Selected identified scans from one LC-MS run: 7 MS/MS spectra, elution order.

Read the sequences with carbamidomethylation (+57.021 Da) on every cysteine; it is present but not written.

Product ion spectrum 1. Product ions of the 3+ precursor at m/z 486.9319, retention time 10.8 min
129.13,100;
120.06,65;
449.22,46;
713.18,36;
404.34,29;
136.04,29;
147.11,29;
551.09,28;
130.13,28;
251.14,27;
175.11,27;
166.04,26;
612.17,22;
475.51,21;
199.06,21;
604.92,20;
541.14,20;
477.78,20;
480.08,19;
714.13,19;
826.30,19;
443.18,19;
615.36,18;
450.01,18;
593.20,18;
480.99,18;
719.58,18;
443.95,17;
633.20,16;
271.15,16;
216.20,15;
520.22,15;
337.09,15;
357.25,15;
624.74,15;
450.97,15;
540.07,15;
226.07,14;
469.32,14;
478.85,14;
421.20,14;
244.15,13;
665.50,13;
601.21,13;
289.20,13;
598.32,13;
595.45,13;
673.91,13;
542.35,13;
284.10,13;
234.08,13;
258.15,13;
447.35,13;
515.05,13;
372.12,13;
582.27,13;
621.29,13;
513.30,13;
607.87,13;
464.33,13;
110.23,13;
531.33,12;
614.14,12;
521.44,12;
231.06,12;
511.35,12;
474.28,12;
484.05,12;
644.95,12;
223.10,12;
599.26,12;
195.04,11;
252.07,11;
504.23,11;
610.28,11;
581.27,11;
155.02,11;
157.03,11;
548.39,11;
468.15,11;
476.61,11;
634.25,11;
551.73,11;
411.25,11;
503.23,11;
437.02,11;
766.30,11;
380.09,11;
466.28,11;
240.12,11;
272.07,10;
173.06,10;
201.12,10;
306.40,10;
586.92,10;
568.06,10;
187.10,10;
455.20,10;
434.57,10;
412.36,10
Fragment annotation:
  175.11 y1
  251.14 b2
  357.25 y6++
  380.09 b3
  437.02 b4
  449.22 y12+++
  541.14 y4
  604.92 y11++
  612.17 y5
  633.20 b6
  713.18 y6
  714.13 y6 iso1
  826.30 y7
Best candidate: IHEGPVLTAHTQR
Confidence: 0.99
Formula: C63H103N21O19; Theoretical neutral mass: 1457.7739 Da; Precursor error: -0.0 ppm; Source protein: Sterile20-like kinase, isoform B (Slik, Q9W179); Observed mass: 1457.774 Da

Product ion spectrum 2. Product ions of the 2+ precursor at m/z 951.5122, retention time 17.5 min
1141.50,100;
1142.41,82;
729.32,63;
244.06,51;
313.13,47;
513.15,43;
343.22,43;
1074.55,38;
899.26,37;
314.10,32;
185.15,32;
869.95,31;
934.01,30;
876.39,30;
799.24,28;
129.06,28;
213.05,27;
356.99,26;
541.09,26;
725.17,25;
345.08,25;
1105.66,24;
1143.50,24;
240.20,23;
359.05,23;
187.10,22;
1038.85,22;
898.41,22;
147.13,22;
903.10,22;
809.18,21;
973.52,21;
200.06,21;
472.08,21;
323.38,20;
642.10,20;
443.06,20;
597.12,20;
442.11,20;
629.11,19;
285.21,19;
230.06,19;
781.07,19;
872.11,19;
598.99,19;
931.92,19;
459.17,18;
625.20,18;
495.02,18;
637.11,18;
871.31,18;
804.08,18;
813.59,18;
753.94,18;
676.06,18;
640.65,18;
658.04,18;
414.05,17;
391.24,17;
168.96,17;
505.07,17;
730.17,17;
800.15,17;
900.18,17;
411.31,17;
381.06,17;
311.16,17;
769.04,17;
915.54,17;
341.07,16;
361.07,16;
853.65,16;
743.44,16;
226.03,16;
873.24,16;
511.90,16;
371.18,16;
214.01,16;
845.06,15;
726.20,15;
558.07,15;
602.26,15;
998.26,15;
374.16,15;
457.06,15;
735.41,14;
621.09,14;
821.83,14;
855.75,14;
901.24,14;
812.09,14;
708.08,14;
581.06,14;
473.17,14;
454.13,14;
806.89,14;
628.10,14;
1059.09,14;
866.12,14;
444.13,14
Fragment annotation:
  129.06 y1-H2O
  147.13 y1
  185.15 a2
  213.05 b2
  226.03 y2-H2O
  244.06 y2
  343.22 y3
  371.18 b4
  442.11 y4
  454.13 b5-H2O
  472.08 b5
  541.09 b6-H2O
  743.44 b8-H2O
  973.52 y10
  1141.50 y12
  1142.41 y12 iso1
Best candidate: IVSATSTTPATGNASTVVPK
Confidence: 0.99
Formula: C81H140N22O30; Theoretical neutral mass: 1901.0106 Da; Precursor error: -0.4 ppm; Source protein: BcDNA.LD23876 (Dmel\CG11970, Q9Y0Z1); Observed mass: 1901.010 Da

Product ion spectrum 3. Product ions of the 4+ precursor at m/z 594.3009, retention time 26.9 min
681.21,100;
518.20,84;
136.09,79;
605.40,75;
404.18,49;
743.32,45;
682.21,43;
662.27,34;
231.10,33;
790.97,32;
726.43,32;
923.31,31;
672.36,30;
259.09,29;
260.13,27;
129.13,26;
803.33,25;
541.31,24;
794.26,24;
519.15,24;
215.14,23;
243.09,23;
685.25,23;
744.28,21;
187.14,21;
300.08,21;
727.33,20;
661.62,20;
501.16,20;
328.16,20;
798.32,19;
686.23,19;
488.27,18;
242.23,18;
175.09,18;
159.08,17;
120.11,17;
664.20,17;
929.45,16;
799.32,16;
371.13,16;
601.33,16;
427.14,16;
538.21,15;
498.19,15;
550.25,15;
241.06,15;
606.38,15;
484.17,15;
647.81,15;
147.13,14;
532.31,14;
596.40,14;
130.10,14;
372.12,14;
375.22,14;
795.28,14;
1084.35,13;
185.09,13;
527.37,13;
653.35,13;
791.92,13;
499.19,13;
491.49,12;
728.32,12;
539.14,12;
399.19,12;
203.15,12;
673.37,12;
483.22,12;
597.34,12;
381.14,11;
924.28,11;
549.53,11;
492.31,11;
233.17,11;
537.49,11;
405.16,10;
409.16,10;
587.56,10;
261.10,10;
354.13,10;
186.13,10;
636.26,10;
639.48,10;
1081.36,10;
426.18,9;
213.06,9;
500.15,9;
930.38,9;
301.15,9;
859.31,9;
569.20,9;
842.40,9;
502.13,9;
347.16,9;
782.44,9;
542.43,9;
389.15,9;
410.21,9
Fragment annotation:
  136.09 Y immonium
  175.09 y1
  259.09 y2-NH3
  347.16 y3
  404.18 y4
  405.16 y4 iso1
  501.16 y5-NH3
  502.13 y5-NH3 iso1
  518.20 y5
  519.15 y5 iso1
  541.31 b10++
  605.40 b11++
  636.26 b6
  662.27 b12++
  664.20 y6-NH3
  681.21 y6
  682.21 y6 iso1
  726.43 b13++
  790.97 b14++
  794.26 y7
  795.28 y7 iso1
  923.31 y8
  924.28 y8 iso1
  1081.36 b10
Best candidate: GKDVVHQMSVQLEELYNGATR
Confidence: 0.99
Formula: C101H164N30O34S; Theoretical neutral mass: 2373.1747 Da; Precursor error: -0.1 ppm; Source protein: DnaJ-like-2, isoform A (Droj2, Q9VFV9); Observed mass: 2373.174 Da

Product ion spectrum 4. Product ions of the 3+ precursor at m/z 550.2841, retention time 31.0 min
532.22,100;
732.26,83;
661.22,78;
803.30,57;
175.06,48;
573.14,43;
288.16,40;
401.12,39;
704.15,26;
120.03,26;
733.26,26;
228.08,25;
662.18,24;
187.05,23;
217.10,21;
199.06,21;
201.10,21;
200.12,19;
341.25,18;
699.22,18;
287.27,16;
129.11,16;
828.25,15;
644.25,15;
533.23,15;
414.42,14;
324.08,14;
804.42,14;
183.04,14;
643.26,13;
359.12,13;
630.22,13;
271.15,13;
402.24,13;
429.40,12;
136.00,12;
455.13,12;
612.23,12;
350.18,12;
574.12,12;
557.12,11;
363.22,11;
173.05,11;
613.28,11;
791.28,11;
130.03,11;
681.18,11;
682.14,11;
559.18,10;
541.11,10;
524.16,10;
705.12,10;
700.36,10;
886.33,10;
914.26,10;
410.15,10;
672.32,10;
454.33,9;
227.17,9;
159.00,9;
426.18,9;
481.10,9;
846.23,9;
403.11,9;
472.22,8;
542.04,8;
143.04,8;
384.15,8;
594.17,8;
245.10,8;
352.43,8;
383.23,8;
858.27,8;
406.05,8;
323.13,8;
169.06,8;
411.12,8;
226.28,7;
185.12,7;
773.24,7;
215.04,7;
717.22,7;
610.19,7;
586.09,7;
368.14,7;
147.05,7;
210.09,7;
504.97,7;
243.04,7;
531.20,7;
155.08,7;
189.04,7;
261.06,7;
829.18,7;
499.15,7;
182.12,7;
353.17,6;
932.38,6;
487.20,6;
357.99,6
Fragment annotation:
  175.06 y1
  210.09 b2-H2O
  228.08 b2
  288.16 y2
  323.13 b3-H2O
  324.08 b3-NH3
  341.25 b3
  359.12 b7++
  383.23 y3-H2O
  401.12 y3
  455.13 b4-NH3
  472.22 b4
  532.22 y4
  533.23 y4 iso1
  559.18 b5 or b11++
  612.23 b6-H2O
  630.22 b6
  643.26 y5-H2O
  661.22 y5
  662.18 y5 iso1
  681.18 b13++
  717.22 b7
  732.26 y6
  733.26 y6 iso1
  803.30 y7
  804.42 y7 iso1
  846.23 b8
  932.38 y8
Best candidate: QVLMSASEAAEMILR
Confidence: 0.99
Formula: C69H121N19O23S2; Theoretical neutral mass: 1647.8324 Da; Precursor error: -1.2 ppm; Source protein: T-complex protein 1 subunit beta (CCT2, Q9W392); Observed mass: 1647.830 Da

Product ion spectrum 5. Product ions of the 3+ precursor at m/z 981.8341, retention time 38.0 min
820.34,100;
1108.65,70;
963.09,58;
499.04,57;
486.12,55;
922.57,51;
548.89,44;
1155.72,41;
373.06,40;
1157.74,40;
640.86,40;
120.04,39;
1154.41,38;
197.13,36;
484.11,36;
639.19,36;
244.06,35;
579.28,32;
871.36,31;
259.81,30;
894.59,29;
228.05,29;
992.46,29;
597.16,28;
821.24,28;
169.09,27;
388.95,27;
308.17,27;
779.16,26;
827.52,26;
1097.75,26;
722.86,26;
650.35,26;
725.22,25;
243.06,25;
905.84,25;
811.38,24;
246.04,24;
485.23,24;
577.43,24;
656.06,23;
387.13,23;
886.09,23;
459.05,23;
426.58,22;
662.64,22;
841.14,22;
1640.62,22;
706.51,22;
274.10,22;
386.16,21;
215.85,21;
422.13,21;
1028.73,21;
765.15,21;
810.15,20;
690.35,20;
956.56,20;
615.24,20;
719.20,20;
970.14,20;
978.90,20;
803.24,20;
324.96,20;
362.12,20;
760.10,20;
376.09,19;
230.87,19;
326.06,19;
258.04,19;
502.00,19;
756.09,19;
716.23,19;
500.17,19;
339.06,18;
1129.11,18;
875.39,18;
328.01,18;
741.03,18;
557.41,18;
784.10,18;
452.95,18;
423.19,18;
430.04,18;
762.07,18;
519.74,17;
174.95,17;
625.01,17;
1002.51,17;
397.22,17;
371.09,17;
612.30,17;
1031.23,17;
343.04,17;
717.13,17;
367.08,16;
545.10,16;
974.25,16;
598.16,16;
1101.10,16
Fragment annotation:
  120.04 F immonium
  243.06 b2
  362.12 y3
  484.11 b5-H2O
  499.04 y4
  500.17 y4 iso1
  502.00 b5
  579.28 b11++
  597.16 b6-H2O
  612.30 y5
  615.24 b6
  725.22 y6
  820.34 y15++
  922.57 y17++
  978.90 y18++
  1028.73 y19++
  1101.10 b21-H2O++
  1108.65 y20++
  1154.41 y10
  1157.74 b22-H2O++ or b11
Best candidate: ELDSGLLCVIGFPAFAVDDAQLIHNTK
Confidence: 0.99
Formula: C132H207N33O41S; Theoretical neutral mass: 2942.4848 Da; Precursor error: -1.5 ppm; Observed mass: 2942.480 Da

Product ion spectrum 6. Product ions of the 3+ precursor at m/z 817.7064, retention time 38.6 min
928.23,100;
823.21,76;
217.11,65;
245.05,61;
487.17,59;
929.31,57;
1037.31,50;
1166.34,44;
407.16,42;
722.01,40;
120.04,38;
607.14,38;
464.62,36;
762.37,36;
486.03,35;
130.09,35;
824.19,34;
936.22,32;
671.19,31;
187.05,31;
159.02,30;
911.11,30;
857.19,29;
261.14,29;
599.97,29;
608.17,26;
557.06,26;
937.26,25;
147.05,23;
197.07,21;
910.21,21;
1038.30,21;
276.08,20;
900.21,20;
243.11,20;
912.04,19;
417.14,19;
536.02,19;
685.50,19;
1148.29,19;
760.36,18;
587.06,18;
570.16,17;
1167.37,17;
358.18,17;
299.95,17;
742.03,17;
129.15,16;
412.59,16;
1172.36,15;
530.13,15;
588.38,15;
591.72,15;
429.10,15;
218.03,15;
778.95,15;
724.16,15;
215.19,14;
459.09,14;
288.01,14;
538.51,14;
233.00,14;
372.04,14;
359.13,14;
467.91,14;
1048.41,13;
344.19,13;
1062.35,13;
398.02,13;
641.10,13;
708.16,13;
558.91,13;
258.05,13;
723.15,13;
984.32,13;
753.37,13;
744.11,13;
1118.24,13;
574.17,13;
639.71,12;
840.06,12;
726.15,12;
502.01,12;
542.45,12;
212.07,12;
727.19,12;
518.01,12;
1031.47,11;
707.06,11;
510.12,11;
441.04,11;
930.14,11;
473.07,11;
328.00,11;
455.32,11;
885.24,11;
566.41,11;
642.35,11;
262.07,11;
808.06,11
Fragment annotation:
  120.04 F immonium
  147.05 y1
  159.02 W immonium
  258.05 y2-H2O
  276.08 y2
  407.16 y3
  536.02 y4
  607.14 y5
  671.19 b7
  722.01 y6
  723.15 y6 iso1
  762.37 y13++
  823.21 y7
  824.19 y7 iso1
  857.19 b8
  900.21 a9
  910.21 b9-H2O
  928.23 b9
  929.31 b9 iso1
  936.22 y8
  984.32 y17++
  1037.31 y9
  1038.30 y9 iso1
  1166.34 y10
  1167.37 y10 iso1
  1172.36 b11
Best candidate: NPSDADAWAPFLETLTDAEMEK
Confidence: 0.99
Formula: C107H159N25O39S; Theoretical neutral mass: 2450.0948 Da; Precursor error: +1.1 ppm; Source protein: GH08712p (Snr1, Q24090); Observed mass: 2450.097 Da

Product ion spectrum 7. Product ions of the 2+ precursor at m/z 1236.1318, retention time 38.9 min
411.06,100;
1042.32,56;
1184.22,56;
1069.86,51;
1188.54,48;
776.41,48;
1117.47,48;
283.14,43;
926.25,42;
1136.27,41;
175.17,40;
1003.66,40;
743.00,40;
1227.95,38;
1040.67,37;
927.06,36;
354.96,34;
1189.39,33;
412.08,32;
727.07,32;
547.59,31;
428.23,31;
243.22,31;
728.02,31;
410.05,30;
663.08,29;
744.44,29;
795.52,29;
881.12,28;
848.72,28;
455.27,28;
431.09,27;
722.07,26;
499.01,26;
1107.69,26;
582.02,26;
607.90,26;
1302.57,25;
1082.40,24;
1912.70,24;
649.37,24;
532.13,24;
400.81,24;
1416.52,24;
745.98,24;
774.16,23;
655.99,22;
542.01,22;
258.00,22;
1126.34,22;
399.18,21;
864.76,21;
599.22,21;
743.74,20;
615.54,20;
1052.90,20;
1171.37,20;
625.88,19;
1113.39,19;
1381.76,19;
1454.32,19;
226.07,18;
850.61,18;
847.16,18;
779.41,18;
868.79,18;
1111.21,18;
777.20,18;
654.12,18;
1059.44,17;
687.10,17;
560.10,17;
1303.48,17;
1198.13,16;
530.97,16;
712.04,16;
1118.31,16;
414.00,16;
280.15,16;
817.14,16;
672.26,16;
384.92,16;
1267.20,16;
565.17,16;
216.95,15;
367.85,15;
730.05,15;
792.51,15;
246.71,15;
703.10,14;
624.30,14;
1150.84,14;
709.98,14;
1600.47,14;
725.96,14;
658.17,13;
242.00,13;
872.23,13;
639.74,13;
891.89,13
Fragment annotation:
  175.17 y1
  226.07 b3-NH3
  243.22 b3
  283.14 b4-NH3
  411.06 b5-NH3
  412.08 b5-NH3 iso1
  428.23 b5
  744.44 b8
  776.41 y6
  864.76 y15++
  872.23 b9
  1003.66 y8
  1117.47 y9
  1118.31 y9 iso1
  1188.54 y10
  1189.39 y10 iso1
Best candidate: QGGGQMNAQAINLANNLLNNLFR
Confidence: 0.99
Formula: C104H171N35O33S; Theoretical neutral mass: 2470.2499 Da; Precursor error: -0.4 ppm; Observed mass: 2470.249 Da

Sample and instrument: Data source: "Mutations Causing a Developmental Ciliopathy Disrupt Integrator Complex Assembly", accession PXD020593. Species listed for the study: Drosophila melanogaster and Homo sapiens. Experimental condition: strain: S2. Enzymatic digestion was performed using trypsin. Measurements were performed with Orbitrap Fusion as the instrument. Fragments were measured at unit resolution, so match them within 0.5 m/z.